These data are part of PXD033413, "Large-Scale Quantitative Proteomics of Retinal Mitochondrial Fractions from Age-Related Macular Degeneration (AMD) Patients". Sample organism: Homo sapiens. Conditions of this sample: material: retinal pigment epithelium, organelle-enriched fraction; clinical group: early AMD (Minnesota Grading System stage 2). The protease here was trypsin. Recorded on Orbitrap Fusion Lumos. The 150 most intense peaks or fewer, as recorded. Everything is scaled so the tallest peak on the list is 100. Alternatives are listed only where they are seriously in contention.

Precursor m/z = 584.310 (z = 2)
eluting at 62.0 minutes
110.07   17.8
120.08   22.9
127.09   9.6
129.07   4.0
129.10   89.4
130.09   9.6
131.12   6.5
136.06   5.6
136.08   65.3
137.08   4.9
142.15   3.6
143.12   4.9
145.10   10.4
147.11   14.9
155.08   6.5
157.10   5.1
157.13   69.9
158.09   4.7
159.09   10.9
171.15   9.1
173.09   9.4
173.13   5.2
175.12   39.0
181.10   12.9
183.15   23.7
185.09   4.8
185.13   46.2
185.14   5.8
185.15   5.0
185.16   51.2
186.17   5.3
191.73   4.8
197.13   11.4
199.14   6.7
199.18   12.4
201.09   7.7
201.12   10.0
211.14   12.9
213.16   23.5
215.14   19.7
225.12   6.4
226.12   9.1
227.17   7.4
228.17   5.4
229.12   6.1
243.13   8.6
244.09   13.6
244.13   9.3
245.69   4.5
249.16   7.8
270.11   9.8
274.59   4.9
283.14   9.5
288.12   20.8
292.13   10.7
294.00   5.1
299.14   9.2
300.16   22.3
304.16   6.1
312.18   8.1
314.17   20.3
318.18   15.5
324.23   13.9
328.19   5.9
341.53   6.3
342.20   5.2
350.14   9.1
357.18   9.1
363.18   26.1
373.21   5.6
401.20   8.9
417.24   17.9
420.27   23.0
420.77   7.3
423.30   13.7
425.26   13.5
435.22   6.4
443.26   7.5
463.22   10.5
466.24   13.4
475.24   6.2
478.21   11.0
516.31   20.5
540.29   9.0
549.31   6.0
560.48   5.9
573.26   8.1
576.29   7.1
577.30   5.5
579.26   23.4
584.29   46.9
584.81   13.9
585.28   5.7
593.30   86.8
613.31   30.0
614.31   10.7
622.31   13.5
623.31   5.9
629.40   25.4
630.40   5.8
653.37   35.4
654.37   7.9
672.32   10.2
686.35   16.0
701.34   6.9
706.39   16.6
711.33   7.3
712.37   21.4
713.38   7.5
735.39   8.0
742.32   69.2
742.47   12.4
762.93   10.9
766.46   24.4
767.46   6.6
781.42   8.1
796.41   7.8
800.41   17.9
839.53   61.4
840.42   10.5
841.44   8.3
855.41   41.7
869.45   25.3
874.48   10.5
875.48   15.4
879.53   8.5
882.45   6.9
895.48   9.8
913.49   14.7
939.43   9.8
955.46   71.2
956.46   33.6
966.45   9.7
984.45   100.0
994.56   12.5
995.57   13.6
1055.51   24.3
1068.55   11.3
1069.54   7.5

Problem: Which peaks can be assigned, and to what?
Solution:
* 175.12 = y1 +R
* 466.24 = y3 +YQ
* 613.31 = y4 +F
* 712.37 = y5 +V
* 955.46 = y7 +DQ
* 1068.55 = y8 +L
* 213.16 = b2 +VL
* 328.19 = b3 +D
* 158.09 = y1-NH3
* 185.16 = a2
* 120.08 = imm(F)
* 136.08 = imm(Y)
* 137.08 = imm(Y) 13C
* 186.17 = a2 13C
* 614.31 = y4 13C
* 713.38 = y5 13C
* 956.46 = y7 13C

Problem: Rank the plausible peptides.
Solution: VLDQVFYQR, confident, 99%
Probably co-isolated: AIEIYTDMGR, charge 2, m/z 584.79; its peaks: b2 185.13, b3 314.17, y3 363.18, y5 579.26, y6 742.32, y7 855.41